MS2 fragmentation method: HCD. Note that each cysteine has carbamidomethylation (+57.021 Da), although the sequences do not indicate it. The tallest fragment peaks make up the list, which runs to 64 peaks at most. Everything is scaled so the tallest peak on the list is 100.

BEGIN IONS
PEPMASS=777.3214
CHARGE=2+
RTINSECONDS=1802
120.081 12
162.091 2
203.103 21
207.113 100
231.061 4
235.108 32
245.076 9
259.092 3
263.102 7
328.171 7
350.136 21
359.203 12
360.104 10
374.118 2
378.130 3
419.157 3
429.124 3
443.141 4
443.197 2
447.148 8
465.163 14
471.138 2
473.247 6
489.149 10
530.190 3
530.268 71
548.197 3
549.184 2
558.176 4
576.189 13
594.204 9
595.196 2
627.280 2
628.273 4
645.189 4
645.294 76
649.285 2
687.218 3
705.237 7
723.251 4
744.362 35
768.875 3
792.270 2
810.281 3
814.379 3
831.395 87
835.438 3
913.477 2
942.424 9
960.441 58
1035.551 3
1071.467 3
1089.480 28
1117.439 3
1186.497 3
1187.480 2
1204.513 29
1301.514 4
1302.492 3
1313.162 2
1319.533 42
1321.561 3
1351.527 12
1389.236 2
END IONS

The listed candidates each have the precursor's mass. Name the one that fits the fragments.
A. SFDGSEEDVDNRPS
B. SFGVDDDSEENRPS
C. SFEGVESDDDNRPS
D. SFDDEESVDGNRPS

D (SFDDEESVDGNRPS).

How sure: secure, 99%
Peak identities:
ion	m/z
immonium F	120.081
y2	203.103
a2	207.113
int(DD)	231.061
b2	235.108
int(DE)	245.076
int(EE)	259.092
int(FD)	263.102
int(GNR)	328.171
b3	350.136
y3	359.203
int(DDE)	360.104
int(DEE)	374.118
int(FDD)	378.130
int(DGNR)	443.197
b4-H2O	447.148
b4	465.163
y4	473.247
int(DDEE)	489.149
y5	530.268
b5-H2O	576.189
b5	594.204
y6-H2O	627.280
y6-NH3	628.273
y6	645.294
b6-H2O	705.237
b6	723.251
y7	744.362
b7-H2O	792.270
b7	810.281
y8-NH3	814.379
y8	831.395
y9-H2O	942.424
y9	960.441
y10-H2O	1071.467
y10	1089.480
y11-H2O	1186.497
y11-NH3	1187.480
y11	1204.513
y12-H2O	1301.514
y12	1319.533
b12	1351.527